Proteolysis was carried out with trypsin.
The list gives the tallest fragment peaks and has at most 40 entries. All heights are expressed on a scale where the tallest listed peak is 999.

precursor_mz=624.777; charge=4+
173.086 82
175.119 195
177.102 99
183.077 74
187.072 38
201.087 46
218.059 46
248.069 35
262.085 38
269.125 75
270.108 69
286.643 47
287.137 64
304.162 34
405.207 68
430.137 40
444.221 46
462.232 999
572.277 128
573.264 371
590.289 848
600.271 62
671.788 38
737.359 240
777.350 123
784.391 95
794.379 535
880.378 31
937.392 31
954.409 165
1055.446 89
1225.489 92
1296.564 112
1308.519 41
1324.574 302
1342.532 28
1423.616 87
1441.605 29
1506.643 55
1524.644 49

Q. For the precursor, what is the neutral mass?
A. Taking the proton mass 1.00728 off the m/z and then multiplying by 4 gives 2495.079 Da.

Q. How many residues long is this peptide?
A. Number of residues: 22.

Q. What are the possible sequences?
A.
- EASC(+57.02)SEQHKDAVVTC(+57.02)GFQGTER, 0.99

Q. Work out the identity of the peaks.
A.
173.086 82 ?
175.119 195 y1
177.102 99 ?
183.077 74 b2-H2O
187.072 38 int DA
201.087 46 b2
218.059 46 int C(+57.02)G
248.069 35 int SC(+57.02)
262.085 38 int TC(+57.02)
269.125 75 ?
270.108 69 b3-H2O
286.643 47 y5-H2O++
287.137 64 y2-NH3
304.162 34 y2
405.207 68 y3
430.137 40 b4-H2O
444.221 46 y4-H2O
462.232 999 y4
572.277 128 y5-H2O
573.264 371 y5-NH3
590.289 848 y5
600.271 62 ?
671.788 38 b12++
737.359 240 y6
777.350 123 y7-NH3
784.391 95 y14++
794.379 535 y7
880.378 31 b16++
937.392 31 y8-NH3
954.409 165 y8
1055.446 89 y9
1225.489 92 b11-H2O
1296.564 112 ?
1308.519 41 ?
1324.574 302 b12-H2O
1342.532 28 ?
1423.616 87 b13-H2O
1441.605 29 ?
1506.643 55 ?
1524.644 49 ?

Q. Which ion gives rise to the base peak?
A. The signal at m/z 462.232 corresponds to y4, namely the last 4 residues (GTER), charge 1+.